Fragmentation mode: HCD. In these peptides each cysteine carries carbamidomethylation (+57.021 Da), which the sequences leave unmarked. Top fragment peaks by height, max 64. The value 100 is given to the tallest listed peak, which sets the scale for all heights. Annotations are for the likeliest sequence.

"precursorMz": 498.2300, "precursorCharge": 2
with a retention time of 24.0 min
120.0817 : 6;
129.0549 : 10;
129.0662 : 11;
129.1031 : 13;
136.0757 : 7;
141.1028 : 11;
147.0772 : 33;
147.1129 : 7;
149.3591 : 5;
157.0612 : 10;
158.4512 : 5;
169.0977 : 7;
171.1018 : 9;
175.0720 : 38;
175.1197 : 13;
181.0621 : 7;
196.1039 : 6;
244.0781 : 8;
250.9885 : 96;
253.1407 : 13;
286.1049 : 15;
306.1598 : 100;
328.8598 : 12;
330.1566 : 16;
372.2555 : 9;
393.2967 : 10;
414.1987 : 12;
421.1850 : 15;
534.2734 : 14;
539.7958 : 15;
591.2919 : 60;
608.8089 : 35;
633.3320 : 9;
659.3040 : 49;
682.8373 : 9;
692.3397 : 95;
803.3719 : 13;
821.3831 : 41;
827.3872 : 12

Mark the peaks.
a2 147.08, b2-H2O 157.06, b2 175.07, y1 175.12, b3-H2O 286.10, y2 306.16, y3 421.19, y4 534.27, y5 591.29, y6 692.34, y7-H2O 803.37, y7 821.38

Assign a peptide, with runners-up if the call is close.
  SSETGLDMR (prob. 0.90)

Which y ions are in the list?
y1, y2, y3, y4, y5, y6 and y7.